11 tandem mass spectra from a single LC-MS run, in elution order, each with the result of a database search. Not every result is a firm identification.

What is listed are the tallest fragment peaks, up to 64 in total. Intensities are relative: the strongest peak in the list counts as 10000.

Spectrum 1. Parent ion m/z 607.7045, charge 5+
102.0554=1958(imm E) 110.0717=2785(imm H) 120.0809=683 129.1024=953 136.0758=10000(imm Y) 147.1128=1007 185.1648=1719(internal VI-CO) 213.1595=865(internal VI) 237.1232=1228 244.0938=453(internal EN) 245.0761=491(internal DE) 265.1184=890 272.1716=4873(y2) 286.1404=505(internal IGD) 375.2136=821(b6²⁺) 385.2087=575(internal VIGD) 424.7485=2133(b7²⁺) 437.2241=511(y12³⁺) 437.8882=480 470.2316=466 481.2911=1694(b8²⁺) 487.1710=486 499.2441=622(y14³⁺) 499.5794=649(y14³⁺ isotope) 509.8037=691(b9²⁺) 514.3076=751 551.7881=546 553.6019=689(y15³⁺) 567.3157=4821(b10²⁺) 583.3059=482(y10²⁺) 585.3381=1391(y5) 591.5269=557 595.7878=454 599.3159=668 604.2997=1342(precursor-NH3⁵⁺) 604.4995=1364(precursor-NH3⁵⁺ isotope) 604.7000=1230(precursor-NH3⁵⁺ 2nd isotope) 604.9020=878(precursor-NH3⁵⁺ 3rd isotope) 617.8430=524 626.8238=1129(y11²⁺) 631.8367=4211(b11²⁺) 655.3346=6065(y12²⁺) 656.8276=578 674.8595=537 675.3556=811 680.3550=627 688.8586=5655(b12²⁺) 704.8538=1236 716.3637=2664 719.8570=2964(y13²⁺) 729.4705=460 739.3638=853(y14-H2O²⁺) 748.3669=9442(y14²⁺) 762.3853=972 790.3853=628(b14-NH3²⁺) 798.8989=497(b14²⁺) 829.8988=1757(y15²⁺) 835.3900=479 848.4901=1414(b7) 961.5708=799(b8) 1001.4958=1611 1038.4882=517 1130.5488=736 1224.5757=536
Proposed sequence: HGIRWVVIGDENYGEGSSREHAALEPR
Confidence: secure, 99%
PTMs: none
Precursor error: +1.8 ppm
Intensity explained: 79%
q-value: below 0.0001
Observed mass: 3033.486 Da

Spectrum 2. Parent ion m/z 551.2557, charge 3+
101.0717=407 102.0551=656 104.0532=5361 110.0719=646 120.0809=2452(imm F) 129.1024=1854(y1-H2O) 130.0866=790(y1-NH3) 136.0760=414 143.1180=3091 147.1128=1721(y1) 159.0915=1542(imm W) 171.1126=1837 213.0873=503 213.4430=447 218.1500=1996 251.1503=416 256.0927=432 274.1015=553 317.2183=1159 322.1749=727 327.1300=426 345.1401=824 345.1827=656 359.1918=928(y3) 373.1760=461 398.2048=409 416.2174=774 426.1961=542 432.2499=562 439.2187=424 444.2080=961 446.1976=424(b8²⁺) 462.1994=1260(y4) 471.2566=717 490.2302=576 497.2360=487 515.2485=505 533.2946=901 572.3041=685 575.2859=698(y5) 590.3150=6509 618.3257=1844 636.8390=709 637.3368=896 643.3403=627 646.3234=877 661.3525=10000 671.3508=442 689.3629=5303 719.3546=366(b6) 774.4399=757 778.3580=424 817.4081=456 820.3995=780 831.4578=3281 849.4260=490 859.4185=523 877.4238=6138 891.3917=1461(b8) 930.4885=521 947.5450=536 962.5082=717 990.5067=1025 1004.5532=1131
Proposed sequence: NFRVSDGDWICPDK
Confidence: probable, 90%
PTMs: none
Precursor error: -0.5 ppm
Intensity explained: 16%
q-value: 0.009
Observed mass: 1650.745 Da

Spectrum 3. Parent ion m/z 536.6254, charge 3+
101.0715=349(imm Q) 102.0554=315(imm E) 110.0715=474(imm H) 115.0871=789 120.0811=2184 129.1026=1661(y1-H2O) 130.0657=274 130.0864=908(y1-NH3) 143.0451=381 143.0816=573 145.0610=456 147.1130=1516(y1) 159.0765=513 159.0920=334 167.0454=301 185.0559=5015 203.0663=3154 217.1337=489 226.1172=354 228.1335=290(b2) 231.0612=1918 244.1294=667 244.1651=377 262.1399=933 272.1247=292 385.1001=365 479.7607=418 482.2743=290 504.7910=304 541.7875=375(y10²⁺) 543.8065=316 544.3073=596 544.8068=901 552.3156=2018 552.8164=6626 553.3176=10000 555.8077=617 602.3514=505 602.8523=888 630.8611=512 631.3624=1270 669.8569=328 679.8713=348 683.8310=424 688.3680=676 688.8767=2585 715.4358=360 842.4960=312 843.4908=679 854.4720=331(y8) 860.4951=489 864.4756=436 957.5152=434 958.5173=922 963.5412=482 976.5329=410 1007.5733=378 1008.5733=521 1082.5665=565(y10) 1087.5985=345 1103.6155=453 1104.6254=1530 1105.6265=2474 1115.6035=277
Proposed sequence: VQGAGLPMESAILHGK
Confidence: probable, 90%
PTMs: none
Precursor error: +2.6 ppm
Intensity explained: 10%
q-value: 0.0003
Observed mass: 1606.854 Da

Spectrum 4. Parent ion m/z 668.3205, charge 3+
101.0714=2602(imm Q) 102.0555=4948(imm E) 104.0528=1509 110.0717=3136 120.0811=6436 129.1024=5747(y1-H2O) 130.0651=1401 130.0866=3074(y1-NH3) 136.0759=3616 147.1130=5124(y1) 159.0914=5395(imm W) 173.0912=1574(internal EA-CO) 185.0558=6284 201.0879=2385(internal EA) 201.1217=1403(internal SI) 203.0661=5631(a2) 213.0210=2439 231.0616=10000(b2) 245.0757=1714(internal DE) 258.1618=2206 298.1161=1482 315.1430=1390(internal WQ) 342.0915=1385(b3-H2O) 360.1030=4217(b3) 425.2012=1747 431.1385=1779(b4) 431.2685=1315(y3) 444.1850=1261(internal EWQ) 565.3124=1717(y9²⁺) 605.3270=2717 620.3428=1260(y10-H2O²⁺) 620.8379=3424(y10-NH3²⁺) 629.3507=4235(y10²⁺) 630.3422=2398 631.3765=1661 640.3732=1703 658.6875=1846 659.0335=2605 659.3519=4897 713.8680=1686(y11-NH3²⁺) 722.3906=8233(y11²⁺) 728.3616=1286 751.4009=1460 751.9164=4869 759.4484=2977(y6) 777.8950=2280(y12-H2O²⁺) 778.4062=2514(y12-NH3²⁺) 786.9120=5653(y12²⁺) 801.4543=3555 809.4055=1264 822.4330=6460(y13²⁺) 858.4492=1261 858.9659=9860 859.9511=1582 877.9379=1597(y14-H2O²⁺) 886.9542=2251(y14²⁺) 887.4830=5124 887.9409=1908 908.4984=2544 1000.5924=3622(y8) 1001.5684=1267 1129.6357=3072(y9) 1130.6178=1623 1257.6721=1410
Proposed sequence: DDEAEWQELQQSIQRK
Confidence: secure, 99%
PTMs: none
Precursor error: +0.2 ppm
Intensity explained: 56%
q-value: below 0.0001
Observed mass: 2001.940 Da

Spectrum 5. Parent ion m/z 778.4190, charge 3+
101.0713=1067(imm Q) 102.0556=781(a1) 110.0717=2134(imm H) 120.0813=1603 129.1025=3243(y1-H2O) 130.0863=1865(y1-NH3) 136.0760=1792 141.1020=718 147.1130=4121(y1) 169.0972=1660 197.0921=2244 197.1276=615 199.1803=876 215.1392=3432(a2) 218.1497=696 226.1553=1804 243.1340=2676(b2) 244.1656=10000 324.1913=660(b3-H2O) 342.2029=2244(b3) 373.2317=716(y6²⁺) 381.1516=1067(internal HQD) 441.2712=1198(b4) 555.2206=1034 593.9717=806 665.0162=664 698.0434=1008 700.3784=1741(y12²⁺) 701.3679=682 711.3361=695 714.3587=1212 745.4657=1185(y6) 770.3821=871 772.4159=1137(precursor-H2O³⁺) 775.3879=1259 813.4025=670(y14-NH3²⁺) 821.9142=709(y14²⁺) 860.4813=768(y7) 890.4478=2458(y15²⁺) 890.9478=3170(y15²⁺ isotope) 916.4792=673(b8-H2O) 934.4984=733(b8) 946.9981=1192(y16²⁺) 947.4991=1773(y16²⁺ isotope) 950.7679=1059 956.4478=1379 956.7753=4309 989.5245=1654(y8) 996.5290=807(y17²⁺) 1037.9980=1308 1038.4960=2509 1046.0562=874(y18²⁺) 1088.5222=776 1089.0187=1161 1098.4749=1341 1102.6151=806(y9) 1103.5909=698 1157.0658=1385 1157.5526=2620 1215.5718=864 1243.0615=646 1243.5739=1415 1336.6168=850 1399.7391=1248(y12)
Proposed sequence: EIVVIHQDPEALEDIRSLEK
Confidence: secure, 99%
PTMs: none
Precursor error: +3.3 ppm
Intensity explained: 47%
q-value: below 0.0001
Observed mass: 2332.235 Da

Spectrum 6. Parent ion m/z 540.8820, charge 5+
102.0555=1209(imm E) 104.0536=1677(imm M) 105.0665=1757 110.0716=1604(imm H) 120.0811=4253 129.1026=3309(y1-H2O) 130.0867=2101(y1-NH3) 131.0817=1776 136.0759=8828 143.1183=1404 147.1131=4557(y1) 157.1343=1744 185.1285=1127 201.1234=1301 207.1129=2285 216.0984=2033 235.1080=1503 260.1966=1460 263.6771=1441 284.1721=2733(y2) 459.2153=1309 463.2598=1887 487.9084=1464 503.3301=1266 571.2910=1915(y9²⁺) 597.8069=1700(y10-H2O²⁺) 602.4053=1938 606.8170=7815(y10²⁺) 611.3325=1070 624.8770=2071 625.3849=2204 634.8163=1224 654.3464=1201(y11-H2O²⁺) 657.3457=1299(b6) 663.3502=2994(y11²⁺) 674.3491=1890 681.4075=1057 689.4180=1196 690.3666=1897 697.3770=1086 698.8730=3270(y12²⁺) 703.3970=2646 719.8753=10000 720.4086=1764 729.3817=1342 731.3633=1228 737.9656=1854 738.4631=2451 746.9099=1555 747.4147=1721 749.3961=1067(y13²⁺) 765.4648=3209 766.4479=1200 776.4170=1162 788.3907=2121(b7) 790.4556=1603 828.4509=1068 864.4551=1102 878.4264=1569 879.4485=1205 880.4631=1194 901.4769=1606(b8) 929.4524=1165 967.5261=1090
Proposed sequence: VQRAVCMLSNTTAIAEAW[+15.9949]ARLDHK
Confidence: probable, 90%
PTMs: oxidation on W18
Precursor error: +3.7 ppm
Intensity explained: 31%
Observed mass: 2699.374 Da

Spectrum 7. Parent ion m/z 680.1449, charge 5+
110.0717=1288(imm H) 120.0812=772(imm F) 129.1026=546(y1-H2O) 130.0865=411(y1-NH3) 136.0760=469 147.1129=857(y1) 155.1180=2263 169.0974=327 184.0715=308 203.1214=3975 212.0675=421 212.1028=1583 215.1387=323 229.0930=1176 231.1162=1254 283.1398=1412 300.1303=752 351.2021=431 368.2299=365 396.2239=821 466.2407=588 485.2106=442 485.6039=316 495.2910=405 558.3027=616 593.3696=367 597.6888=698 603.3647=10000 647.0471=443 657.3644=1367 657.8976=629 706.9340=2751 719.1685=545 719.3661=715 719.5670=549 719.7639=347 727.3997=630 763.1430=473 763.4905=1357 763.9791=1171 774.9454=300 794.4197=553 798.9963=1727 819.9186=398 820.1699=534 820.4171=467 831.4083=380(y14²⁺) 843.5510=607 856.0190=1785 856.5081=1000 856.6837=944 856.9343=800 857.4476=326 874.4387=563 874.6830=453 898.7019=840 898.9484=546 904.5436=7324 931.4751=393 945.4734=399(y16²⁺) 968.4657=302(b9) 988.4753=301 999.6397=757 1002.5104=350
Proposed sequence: HFPELADSAINAQLDLCEDEDVSIRRQAIK
Confidence: uncertain, 60%
Observed mass: 3395.688 Da

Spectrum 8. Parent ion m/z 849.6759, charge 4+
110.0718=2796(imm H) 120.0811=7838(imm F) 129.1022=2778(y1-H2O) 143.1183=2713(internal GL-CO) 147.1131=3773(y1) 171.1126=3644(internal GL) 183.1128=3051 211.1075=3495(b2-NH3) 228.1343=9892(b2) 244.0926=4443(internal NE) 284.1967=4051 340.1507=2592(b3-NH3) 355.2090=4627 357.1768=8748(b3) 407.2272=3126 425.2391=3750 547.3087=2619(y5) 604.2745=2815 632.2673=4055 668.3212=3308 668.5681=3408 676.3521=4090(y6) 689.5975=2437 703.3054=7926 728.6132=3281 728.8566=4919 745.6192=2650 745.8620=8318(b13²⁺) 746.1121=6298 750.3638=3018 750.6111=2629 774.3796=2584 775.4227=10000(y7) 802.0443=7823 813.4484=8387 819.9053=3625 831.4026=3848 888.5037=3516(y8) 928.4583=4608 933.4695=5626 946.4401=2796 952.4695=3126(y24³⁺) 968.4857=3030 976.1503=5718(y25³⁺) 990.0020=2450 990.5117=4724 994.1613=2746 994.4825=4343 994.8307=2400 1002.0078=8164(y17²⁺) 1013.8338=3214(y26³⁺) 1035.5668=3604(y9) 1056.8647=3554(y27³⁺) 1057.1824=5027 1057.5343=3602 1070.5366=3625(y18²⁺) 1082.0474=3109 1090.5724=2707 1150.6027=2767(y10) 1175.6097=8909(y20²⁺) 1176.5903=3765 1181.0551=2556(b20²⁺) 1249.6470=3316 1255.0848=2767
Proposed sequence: LNELADQDFPLHPRENDQLDFIVETEGLK
Confidence: secure, 99%
PTMs: none
Precursor error: +1.9 ppm
Intensity explained: 46%
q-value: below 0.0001
Observed mass: 3394.674 Da

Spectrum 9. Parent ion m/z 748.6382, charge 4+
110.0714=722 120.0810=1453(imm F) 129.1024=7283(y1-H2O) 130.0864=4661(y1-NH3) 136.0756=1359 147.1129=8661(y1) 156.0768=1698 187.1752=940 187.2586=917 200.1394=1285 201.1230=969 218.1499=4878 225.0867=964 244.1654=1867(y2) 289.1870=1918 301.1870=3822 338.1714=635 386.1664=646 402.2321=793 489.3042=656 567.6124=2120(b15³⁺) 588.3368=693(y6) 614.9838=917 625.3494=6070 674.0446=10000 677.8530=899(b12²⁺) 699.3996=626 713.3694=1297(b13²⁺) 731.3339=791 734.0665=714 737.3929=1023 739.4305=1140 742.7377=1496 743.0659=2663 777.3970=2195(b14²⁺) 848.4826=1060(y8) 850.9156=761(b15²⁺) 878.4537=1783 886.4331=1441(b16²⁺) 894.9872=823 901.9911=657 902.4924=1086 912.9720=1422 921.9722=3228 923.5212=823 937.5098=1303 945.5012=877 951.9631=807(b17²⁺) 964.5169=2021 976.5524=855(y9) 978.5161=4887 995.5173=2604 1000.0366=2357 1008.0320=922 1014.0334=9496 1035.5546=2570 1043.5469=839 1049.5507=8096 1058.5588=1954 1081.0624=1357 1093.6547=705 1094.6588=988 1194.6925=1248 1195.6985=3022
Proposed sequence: LRPDRVAMQDATAQM[+15.9949]AMLQFISSGLPK
Confidence: probable, 90%
PTMs: oxidation on M15
Precursor error: +3.2 ppm
Intensity explained: 26%
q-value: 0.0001
Observed mass: 2990.524 Da

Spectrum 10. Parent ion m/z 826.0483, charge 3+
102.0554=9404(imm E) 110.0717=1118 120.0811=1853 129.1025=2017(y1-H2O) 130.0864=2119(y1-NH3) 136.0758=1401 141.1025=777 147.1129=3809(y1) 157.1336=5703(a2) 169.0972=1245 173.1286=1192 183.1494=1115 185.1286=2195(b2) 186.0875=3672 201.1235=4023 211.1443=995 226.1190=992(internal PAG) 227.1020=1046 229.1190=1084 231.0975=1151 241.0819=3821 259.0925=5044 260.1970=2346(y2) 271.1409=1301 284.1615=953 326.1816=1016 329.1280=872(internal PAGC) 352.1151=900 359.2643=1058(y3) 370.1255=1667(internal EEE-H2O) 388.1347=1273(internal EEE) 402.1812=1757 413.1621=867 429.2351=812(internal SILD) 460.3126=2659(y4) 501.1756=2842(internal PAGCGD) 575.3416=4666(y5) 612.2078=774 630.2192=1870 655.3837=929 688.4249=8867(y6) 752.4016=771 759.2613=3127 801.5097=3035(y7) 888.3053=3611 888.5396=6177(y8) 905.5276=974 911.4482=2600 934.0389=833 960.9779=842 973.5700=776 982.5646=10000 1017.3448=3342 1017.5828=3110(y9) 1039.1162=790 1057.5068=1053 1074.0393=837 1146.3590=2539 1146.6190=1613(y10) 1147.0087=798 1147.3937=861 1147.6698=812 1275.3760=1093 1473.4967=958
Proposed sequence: AIPAGCGDEEEEEEESILDTVLK
Confidence: secure, 99%
PTMs: none
Precursor error: +0.8 ppm
Intensity explained: 47%
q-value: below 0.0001
Observed mass: 2475.123 Da

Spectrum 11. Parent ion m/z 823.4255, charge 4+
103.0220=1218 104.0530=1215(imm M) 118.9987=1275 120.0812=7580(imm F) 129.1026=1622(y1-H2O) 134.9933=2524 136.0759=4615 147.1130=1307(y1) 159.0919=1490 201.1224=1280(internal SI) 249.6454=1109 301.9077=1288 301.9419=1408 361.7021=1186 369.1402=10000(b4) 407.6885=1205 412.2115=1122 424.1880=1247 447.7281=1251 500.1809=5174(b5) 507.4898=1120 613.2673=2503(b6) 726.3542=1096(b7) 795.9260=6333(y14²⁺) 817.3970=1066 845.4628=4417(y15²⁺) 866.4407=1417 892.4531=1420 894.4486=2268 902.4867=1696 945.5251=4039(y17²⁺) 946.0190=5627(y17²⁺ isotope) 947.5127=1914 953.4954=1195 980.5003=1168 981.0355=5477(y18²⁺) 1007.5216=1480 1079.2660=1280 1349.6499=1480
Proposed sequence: [-17.0265]-QAADMILLDDNFASIVTGVEEGRLIFDNLK
Confidence: probable, 90%
PTMs: cyclisation to pyroglutamate on the N-terminus
Precursor error: +5.7 ppm
Intensity explained: 60%
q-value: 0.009
Observed mass: 3289.673 Da

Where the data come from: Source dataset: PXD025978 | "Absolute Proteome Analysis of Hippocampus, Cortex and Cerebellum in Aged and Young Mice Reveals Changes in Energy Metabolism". Sample origin: Mus musculus. Experimental condition: strain: C57BL/10J; extract: SDS lysate, MED FASP LysC and trypsin digest. Proteins were proteolysed with trypsin. The instrument in this experiment was Q Exactive HF; ions were fragmented by HCD.